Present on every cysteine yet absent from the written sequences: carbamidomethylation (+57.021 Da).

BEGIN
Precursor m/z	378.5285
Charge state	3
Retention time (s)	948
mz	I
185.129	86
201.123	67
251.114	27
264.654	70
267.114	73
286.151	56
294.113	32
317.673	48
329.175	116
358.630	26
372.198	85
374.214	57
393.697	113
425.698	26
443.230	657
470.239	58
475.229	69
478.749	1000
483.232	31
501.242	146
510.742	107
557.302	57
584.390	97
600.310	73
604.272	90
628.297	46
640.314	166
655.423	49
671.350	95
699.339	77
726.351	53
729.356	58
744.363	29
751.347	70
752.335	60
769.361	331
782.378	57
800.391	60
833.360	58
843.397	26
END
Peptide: LAVERENM[Oxidation]R, 0.90
PTMs: oxidation on M8
Molecular formula: C45H80N16O16S
Precursor error: -2.0 ppm
Cleavages seen: 3 of 8
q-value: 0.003
Source protein: BRE1 E3 ubiquitin ligase (LMXM_32_0590, E9B3P0)
Residues: 733-741
Taxon: Leishmania mexicana
Order not fixed by the main ion series: E4-R9
Ions assigned: 185.129 is b2; 372.198 is y3-CH4SO; 393.697 is y6-CH4SO++; 425.698 is y6++; 443.230 is y7-CH4SO++; 475.229 is y7++; 478.749 is y8-CH4SO++; 501.242 is y4-CH4SO; 510.742 is y8++; 833.360 is y6-NH3

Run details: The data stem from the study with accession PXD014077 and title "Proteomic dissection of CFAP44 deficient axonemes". Species sampled: Leishmania mexicana MHOM/GT/2001/U1103. The study asks how loss of the axonemal protein CFAP44 changes the protein composition of the Leishmania mexicana flagellar axoneme. Flagellar skeletons were purified from CFAP44 knockout promastigotes and the parental Cas9 T7 line and compared by label-free quantitative proteomics. Sample conditions: strain: MHOM/GT/2001/U1103 Cas9 T7; material: flagellar skeletons (axonemes) of promastigotes; genotype: parental (Cas9 T7); extract: detergent- and salt-insoluble flagellar skeleton fraction. Digest: trypsin. For these measurements the instrument was Q Exactive and fragmentation was done by HCD.